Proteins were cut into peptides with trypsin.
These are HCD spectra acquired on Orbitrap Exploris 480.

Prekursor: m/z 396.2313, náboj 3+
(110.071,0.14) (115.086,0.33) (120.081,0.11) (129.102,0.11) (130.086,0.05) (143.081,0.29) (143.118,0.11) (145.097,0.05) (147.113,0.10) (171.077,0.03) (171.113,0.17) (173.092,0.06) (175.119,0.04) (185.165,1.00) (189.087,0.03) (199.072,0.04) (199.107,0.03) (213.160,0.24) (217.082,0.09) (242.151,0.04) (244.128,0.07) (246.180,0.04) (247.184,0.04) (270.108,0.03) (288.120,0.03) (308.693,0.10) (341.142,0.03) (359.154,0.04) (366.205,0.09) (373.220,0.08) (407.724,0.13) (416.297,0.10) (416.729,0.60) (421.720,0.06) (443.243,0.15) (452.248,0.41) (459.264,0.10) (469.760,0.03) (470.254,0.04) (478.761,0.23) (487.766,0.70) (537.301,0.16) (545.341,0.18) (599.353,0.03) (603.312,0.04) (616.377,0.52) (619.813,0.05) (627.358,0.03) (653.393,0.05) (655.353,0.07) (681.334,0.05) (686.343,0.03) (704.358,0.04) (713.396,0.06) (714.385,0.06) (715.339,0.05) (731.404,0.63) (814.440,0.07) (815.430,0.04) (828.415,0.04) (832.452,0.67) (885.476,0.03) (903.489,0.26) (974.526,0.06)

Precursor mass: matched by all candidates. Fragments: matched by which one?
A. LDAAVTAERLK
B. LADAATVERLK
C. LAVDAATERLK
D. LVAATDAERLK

D. Matching the b and y ions to the spectrum gives 7 for A, 4 for B, 7 for C and 15 for D.

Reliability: firm, 99%
Peak annotations:
115.086	internal AA-CO
129.102	y1-H2O
130.086	y1-NH3
143.081	internal AA
143.118	internal VA-CO
145.097	internal AT-CO
147.113	y1
171.113	internal VA
173.092	internal AT
185.165	a2
189.087	internal TD-CO
199.072	internal TD-H2O
213.160	b2
217.082	internal TD
242.151	internal VAA
244.128	internal AAT
270.108	internal ATD-H2O
288.120	internal ATD
308.693	y5++
359.154	internal AATD
366.205	y6++
407.724	y7-H2O++
416.297	y3
416.729	y7++
443.243	y8-H2O++
452.248	y8++
478.761	y9-H2O++
487.766	y9++
537.301	y10++
545.341	y4
599.353	y5-NH3
616.377	y5
713.396	y6-H2O
731.404	y6
814.440	y7-H2O
815.430	y7-NH3
832.452	y7
885.476	y8-H2O
903.489	y8
974.526	y9